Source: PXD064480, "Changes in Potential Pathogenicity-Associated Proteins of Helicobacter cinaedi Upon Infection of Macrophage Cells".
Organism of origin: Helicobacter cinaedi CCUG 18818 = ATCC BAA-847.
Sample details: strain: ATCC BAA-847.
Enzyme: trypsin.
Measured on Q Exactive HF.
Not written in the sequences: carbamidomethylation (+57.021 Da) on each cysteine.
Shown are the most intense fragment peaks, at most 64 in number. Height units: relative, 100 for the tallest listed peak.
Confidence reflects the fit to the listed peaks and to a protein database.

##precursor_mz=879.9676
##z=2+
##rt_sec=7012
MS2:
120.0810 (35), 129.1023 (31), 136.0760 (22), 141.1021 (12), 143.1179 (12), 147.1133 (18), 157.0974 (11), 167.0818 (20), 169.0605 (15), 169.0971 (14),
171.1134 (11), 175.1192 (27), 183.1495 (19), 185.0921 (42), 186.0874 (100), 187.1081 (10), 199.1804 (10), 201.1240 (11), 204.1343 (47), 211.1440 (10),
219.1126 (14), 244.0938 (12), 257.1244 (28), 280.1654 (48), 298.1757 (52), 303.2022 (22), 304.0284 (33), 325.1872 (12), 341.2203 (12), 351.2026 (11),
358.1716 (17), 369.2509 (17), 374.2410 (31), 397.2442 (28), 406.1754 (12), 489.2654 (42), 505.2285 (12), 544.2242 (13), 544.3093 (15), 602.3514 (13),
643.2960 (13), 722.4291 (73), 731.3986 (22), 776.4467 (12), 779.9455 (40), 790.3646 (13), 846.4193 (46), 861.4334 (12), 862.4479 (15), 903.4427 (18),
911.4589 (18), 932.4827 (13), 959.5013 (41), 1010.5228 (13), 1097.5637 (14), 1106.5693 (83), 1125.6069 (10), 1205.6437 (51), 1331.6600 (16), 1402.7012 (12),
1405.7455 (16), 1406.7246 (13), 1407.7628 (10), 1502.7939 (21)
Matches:
  ANAPSIVFIDEIDAVGK (confidence 0.99)
Calculated mass: 1757.9200 Da
Protein match: ATP-dependent metallopeptidase HflB (ftsH_1, A0AAI8MNX5)
Residues: 252-268
Species: Helicobacter cinaedi
Observed mass: 1757.921 Da
What each peak is:
120.0810 immonium F
129.1023 y1-H2O
141.1021 internal-AP-CO
143.1179 internal-AV-CO
147.1133 y1
157.0974 internal-VG
167.0818 internal-PS-H2O
169.0605 b2-NH3
169.0971 internal-AP
171.1134 internal-AV
185.0921 internal-PS
186.0874 b2
187.1081 y2-NH3
201.1240 internal-SI
204.1343 y2
257.1244 b3
280.1654 internal-PSI-H2O
298.1757 internal-PSI
303.2022 y3
374.2410 y4
397.2442 internal-PSIV
489.2654 y5
505.2285 internal-FIDE
544.3093 internal-PSIVF
602.3514 y6
731.3986 y7
846.4193 y8
959.5013 y9
1010.5228 b10-H2O
1106.5693 y10
1205.6437 y11
1405.7455 y13
1502.7939 y14